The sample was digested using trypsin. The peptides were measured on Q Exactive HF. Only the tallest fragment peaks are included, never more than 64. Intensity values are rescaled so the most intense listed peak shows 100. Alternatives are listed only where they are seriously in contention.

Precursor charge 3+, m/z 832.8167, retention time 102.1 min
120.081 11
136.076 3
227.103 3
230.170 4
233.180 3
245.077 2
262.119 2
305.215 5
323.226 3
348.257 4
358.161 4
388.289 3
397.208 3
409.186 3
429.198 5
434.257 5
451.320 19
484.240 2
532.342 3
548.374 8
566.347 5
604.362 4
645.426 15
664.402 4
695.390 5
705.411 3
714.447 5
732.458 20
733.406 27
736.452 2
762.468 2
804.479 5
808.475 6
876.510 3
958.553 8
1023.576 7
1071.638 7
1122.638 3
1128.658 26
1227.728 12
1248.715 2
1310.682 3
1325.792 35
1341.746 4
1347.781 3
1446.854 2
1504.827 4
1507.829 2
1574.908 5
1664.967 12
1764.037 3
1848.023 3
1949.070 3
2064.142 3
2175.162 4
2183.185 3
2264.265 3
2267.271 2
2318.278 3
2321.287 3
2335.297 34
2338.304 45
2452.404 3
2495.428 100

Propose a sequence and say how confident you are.
(tmtpro)-NLISPELGVVFFNVPDK(tmtpro)
Est. probability: 99%

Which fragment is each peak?
120.081: imm F | 305.215: whole tag | 397.208: internal-PELG | 409.186: internal-FFN | 451.320: y1 | 532.342: b2 | 566.347: y2 | 645.426: b3 | 714.447: b4-H2O | 732.458: b4 | 762.468: y4 | 876.510: y5 | 958.553: b6 | 1023.576: y6 | 1071.638: b7 | 1128.658: b8 | 1227.728: b9 | 1248.715: prec(2+)